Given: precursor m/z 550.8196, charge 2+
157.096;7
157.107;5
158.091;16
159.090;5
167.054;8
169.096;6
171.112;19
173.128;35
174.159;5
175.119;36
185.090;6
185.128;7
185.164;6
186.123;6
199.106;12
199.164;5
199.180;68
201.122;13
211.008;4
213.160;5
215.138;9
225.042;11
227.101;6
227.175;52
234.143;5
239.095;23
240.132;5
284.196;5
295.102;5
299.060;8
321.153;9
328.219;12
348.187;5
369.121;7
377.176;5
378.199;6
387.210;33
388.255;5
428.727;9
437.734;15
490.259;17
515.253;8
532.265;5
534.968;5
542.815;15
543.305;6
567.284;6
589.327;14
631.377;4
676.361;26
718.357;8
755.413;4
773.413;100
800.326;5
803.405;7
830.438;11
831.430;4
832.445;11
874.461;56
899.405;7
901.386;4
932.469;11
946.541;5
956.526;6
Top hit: LITPSVLSDR
Assignment confidence: 99%
Could also be: n/a
Elemental formula: C48H85N13O16
Matched intensity: 67%
Bond coverage: 7 of 9
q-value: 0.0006
Neutral mass: 1099.625 Da
What each peak is: y7 at 773.413; a2 at 199.180; y8 at 874.461; b2 at 227.175; y1 at 175.119; LS-CO internal at 173.128; y7 2+ at 387.210; y6 at 676.361; TP-CO internal at 171.112; y4 at 490.259; y1-NH3 at 158.091; y8 2+ at 437.734; y5 at 589.327; LS internal at 201.122; TP internal at 199.106; b3 at 328.219; y8-H2O 2+ at 428.727; IT internal at 215.138; PS-CO internal at 157.096; VL-CO internal at 185.164; PS internal at 185.090; y3 at 377.176; y1-H2O at 157.107; VL internal at 213.160

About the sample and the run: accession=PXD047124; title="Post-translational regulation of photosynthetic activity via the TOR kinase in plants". Derived from Nicotiana benthamiana. Experimental condition: material: leaf; treatment: biotin labelling; time: 30 min; extract: streptavidin enrichment of biotinylated proteins. The peptides result from digestion with trypsin. Precursors were fragmented using HCD; instrument: Q Exactive.